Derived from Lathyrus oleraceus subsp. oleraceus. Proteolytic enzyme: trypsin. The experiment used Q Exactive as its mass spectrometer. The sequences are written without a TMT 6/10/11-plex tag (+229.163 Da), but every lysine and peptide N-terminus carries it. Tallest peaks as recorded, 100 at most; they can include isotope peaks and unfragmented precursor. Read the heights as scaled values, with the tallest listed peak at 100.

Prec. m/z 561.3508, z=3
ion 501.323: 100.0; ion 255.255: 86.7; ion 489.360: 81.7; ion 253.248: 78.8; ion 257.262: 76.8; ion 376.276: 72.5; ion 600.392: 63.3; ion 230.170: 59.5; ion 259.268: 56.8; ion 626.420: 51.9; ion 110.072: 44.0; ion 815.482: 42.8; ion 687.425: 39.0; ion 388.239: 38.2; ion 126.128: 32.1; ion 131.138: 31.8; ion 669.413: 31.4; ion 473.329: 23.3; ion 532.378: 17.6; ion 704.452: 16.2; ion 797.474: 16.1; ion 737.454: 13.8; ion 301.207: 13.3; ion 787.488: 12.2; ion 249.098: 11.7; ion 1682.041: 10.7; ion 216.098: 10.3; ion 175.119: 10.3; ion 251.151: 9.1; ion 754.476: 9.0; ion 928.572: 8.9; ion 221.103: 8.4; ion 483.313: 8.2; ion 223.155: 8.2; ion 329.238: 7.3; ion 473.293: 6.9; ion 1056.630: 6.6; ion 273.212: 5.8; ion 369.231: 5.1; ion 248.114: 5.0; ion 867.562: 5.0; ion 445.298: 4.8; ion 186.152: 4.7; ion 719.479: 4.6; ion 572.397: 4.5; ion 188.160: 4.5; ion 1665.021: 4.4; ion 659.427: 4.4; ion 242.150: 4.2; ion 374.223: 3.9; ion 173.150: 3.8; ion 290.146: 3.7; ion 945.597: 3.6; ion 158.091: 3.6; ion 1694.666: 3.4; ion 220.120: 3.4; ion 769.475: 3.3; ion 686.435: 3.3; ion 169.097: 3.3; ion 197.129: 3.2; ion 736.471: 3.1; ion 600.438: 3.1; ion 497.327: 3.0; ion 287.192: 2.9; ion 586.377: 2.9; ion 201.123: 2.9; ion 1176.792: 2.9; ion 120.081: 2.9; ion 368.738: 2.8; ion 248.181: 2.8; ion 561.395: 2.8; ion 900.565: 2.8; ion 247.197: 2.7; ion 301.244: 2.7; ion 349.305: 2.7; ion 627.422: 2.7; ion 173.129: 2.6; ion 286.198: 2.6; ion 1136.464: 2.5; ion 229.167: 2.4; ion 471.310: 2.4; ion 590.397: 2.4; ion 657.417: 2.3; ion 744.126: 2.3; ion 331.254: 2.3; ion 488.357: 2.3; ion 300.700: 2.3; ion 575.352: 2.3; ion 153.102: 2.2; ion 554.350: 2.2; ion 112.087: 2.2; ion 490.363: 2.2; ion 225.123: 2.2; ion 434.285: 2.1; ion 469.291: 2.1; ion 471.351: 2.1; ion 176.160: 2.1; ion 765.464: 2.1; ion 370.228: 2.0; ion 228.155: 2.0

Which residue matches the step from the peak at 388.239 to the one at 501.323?
Observed difference: 113.084. Matching residue: leucine or isoleucine (L/I). Residue mass: 113.084.

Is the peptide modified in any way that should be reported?
Modifications to report: none.

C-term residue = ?
Lysine, K.

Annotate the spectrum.
376.276 -> y1 +K, 489.360 -> y2 +L, 626.420 -> y3 +H, 754.476 -> y4 +Q, 867.562 -> y5 +L, 434.285 -> y5(2+), 301.207 -> b1 +A, 388.239 -> b2 +S, 501.323 -> b3 +I, 600.392 -> b4 +V, 687.425 -> b5 +S, 815.482 -> b6 +Q, 928.572 -> b7 +L, 1056.630 -> b8 +Q, 471.351 -> y2-H2O, 736.471 -> y4-H2O, 737.454 -> y4-NH3, 369.231 -> y4-NH3(2+), 370.228 -> b2-H2O, 483.313 -> b3-H2O, 669.413 -> b5-H2O, 797.474 -> b6-H2O, 273.212 -> a1, 473.329 -> a3, 572.397 -> a4, 659.427 -> a5, 787.488 -> a6, 1682.041 -> precursor, 173.129 -> int(SI-CO), 201.123 -> int(SI), 216.098 -> int(SQ), 223.155 -> int(HL-CO), 242.150 -> int(QL), 251.151 -> int(HL), 110.072 -> Imm-H, 230.170 -> whole tag, 126.128 -> reporter, 131.138 -> reporter, 490.363 -> y2 isotope, 627.422 -> y3 isotope

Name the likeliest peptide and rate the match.
- ASIVSQLQHLK, secure, 99%

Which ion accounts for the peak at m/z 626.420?
The signal at m/z 626.420 is annotated y3: the last 3 residues (HLK), charge 1+.